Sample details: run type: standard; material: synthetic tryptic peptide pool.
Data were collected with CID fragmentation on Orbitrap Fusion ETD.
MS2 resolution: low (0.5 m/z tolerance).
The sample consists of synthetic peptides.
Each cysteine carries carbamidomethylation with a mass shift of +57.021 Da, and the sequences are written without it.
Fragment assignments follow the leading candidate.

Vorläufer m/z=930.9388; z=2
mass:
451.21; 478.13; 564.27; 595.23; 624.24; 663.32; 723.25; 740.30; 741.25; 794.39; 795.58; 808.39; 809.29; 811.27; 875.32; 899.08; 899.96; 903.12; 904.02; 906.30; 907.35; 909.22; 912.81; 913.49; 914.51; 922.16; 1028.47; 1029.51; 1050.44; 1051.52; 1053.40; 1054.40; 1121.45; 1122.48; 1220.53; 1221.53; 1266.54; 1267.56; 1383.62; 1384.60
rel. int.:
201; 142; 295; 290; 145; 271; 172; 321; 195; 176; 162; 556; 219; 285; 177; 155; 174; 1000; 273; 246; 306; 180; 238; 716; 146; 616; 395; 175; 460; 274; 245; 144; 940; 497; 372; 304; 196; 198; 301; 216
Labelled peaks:
m/z 478.13: b4
m/z 595.23: y5
m/z 624.24: b5-17
m/z 723.25: b6-17
m/z 740.30: b6
m/z 741.25: b6 isotope
m/z 794.39: b7-17
m/z 808.39: y7
m/z 809.29: y7 isotope
m/z 811.27: b7
m/z 906.30: b8-18
m/z 907.35: b8-17
m/z 922.16: precursor-18^2+
m/z 1050.44: y9
m/z 1051.52: y9 isotope
m/z 1053.40: b9
m/z 1054.40: b9 isotope
m/z 1121.45: y10
m/z 1122.48: y10 isotope
m/z 1220.53: y11
m/z 1221.53: y11 isotope
m/z 1266.54: b11
m/z 1383.62: y12
m/z 1384.60: y12 isotope
Possible sequences:
1. DTNFYVALENVDTTMK - fairly high
Formula: C81H125N19O29S | Precursor error: +1.0 ppm | Bonds covered: 6 of 15 | Observed mass: 1859.863 Da